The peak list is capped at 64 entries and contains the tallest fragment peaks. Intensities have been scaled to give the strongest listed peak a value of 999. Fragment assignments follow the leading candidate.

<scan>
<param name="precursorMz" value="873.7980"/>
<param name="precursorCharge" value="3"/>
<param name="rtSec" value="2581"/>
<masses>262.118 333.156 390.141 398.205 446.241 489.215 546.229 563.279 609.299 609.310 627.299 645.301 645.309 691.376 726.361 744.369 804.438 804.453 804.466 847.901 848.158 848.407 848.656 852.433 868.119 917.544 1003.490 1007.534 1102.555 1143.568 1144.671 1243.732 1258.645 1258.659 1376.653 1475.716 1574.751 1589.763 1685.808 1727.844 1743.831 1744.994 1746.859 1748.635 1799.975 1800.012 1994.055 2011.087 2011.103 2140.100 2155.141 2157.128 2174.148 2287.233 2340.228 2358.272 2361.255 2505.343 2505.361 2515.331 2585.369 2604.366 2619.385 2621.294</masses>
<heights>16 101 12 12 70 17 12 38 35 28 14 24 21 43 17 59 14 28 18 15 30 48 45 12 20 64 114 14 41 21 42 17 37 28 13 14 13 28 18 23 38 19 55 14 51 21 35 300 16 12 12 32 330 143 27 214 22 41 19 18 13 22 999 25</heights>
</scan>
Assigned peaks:
| m/z | ion |
|---|---|
| 563.279 | y5 |
| 691.376 | y6 +K |
| 804.453 | y7 +L |
| 917.544 | y8 +L |
| 1144.671 | y10 +NI |
| 1243.732 | y11 +V |
| 1799.975 | y16 |
| 2011.087 | y18 +PN |
| 2174.148 | y19 +Y |
| 2287.233 | y20 +I |
| 2358.272 | y21 +A |
| 2505.343 | y22 +F |
| 262.118 | b2 +NF |
| 333.156 | b3 +A |
| 446.241 | b4 +I |
| 609.299 | b5 +Y |
| 1376.653 | b12 |
| 1475.716 | b13 +V |
| 1589.763 | b14 +N |
| 1994.055 | y18-NH3 |
| 2157.128 | y19-NH3 |
| 1685.808 | b15-NH3 |
| 868.119 | prec-NH3^3 |
| 2619.385 | prec |
Match: NFAIYPNPSKDEVNILLKNSSQK
Conf.: 0.99
Not ruled out: n/a
Modifications: none; Molecular formula: C117H187N31O37; Monoisotopic mass: 2618.3704 Da; Precursor error: +0.7 ppm; Share of listed intensity explained: 72%; Bonds covered: 13 of 22; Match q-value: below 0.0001; Order not shown by the fragments: P6-N7, P8-E12, N19-K23

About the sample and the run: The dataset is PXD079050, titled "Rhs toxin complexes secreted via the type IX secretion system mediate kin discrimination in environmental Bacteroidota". Sample species: Chryseobacterium nematophagum. Conditions of this sample: material: culture supernatant (secreted proteins); genotype: wild type; time: overnight culture; extract: TCA precipitation. Proteins were digested with trypsin. Instrument for these spectra: timsTOF HT.